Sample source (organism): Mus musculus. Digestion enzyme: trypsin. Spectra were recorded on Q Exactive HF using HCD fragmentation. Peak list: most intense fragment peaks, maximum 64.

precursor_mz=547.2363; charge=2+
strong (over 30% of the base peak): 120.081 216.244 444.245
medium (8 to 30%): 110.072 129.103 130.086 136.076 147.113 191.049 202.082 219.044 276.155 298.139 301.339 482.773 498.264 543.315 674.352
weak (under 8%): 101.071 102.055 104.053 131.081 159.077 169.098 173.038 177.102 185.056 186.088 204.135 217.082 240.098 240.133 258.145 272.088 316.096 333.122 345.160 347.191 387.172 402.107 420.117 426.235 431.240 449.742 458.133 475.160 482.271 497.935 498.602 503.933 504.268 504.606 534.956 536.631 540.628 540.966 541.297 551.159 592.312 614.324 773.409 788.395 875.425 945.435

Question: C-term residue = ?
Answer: Lysine [K].

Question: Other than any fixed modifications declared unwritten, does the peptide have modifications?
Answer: No, nothing to report.

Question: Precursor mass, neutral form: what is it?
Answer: M = (m/z − 1.00728) × 2 = 1092.458 Da.

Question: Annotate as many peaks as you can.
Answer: 147.11 (y1 +K) | 276.16 (y2 +E) | 347.19 (y3 +A) | 444.25 (y4 +P) | 543.32 (y5 +V) | 674.35 (y6 +M) | 788.40 (y7 +N) | 875.43 (y8 +S) | 219.04 (b2 +DC) | 420.12 (b4 +SN) | 551.16 (b5 +M) | 129.10 (y1-H2O) | 130.09 (y1-NH3) | 258.15 (y2-H2O) | 426.24 (y4-H2O) | 402.11 (b4-H2O) | 191.05 (a2) | 169.10 (int(PA)) | 202.08 (int(SN)) | 298.14 (int(PAE)) | 333.12 (int(SNM)) | 345.16 (int(NMV)) | 102.06 (Imm-E) | 104.05 (Imm-M)

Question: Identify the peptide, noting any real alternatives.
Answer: DCSNMVPAEK (0.99)